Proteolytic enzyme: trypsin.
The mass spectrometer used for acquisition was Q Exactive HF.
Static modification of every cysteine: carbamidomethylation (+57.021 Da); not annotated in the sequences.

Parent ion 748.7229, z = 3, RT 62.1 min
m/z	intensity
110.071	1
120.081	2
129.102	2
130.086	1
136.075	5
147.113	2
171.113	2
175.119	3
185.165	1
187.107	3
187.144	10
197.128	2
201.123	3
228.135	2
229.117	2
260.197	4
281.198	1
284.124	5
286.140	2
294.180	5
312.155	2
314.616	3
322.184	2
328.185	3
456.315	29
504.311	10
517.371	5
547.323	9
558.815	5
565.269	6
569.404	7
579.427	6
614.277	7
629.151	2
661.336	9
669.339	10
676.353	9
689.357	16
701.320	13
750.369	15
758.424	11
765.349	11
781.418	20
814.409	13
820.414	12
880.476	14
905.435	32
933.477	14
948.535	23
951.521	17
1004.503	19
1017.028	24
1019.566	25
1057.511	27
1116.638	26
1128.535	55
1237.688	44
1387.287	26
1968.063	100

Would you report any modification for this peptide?
No, none to report.

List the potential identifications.
SLYEAHLEGGAPADTYLPVLK
Confidence in the match: 0.99

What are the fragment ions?
Imm-H (110.071); y1-H2O (129.102); y1-NH3 (130.086); Imm-Y (136.075); y1 (147.113); b2 (201.123); y2 (260.197); PAD internal (284.124); y4 (456.315); y10++ (558.815); y5 (569.404); b6 (701.320); b7 (814.409); y8 (948.535); y9 (1019.566); b10 (1057.511); y10 (1116.638); b11 (1128.535)

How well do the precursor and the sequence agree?
m/z (calc) = 748.7231; error = -0.2 ppm.

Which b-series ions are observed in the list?
b2, b6, b7, b10 and b11.